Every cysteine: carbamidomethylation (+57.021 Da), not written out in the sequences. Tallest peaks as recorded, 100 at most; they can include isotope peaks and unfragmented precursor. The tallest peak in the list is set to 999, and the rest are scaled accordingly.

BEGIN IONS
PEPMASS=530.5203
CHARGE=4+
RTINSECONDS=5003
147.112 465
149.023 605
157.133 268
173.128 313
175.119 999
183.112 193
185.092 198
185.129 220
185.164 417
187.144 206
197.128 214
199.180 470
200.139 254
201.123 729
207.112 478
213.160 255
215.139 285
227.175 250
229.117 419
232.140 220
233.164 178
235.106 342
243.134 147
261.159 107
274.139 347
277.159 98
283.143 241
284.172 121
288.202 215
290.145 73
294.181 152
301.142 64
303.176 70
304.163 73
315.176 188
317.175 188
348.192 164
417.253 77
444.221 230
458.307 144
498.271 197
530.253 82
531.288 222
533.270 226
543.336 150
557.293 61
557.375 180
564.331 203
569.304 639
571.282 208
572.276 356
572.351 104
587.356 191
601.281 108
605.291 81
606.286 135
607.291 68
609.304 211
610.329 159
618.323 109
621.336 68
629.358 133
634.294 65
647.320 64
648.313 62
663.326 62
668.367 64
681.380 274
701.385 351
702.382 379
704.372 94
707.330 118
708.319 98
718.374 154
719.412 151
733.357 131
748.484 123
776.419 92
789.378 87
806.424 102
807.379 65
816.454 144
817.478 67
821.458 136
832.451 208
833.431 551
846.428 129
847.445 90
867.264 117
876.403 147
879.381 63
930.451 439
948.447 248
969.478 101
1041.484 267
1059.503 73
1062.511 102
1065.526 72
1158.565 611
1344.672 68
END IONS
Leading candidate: AYLIEANSVVENDHFNKR
How sure: 99%
Molecular formula: C93H143N27O30 | Theoretical neutral mass: 2118.0494 Da | Protein match: Choline/ethanolamine kinase (A0A5K4F018) | Protein's organism: Schistosoma mansoni | Measured neutral mass: 2118.052 Da
Peak annotations:
175.119: y1
1158.565: y9
207.112: a2
930.451: y7
701.385: y5
235.106: b2
1041.484: y8-H2O
571.282: y9-NH3^2
564.331: y4
348.192: b3
417.253: y3
1059.503: y8
1344.672: y11

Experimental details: The sample was obtained from Schistosoma mansoni. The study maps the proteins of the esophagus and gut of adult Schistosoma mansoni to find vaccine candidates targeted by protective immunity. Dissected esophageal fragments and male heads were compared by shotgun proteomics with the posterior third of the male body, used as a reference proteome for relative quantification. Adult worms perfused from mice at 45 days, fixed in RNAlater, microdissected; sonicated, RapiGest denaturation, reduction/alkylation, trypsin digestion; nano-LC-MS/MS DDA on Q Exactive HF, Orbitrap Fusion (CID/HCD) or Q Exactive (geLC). Recorded for this sample: material: male posterior third (back end); time: adult, 45 days after mouse infection; sex: male. The proteins had been digested by trypsin.